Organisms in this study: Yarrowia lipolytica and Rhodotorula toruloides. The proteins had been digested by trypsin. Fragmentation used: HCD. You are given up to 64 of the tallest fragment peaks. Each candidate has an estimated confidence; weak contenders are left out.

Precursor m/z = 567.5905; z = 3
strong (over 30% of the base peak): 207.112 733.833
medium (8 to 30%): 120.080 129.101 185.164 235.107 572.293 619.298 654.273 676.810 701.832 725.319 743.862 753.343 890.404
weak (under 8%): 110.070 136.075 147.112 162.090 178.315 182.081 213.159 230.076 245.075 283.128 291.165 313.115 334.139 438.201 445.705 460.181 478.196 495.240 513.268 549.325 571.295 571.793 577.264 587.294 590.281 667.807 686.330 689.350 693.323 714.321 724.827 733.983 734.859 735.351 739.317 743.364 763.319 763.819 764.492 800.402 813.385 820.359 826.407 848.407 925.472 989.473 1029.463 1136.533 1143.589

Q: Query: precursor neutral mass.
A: By the relation M = (m/z − 1.00728) × 3, M is 1699.750 Da.

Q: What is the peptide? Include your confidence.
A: SFNDTFVHVTDM(+15.99)SGK
Assignment confidence: almost certain, 99%
Not ruled out: n/a

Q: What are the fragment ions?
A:
mz,ion
147.112,y1+
291.165,y3+
438.201,y4+
654.273,y6+
753.343,y7+
890.404,y8+
445.705,y8++
989.473,y9+
495.240,y9++
1136.533,y10+
619.298,y11++
676.810,y12++
733.833,y13++
235.107,b2+
129.101,y1-H2O+
590.281,y6-CH4SO+
689.350,y7-CH4SO+
826.407,y8-CH4SO+
925.472,y9-CH4SO+
587.294,y11-CH4SO++
667.807,y12-H2O++
701.832,y13-CH4SO++
724.827,y13-H2O++
725.319,y13-NH3++
207.112,a2+
230.076,int(ND)
110.070,immonium H
120.080,immonium F

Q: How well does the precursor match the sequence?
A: Theoretical m/z = 567.5910, thus error = -0.9 ppm.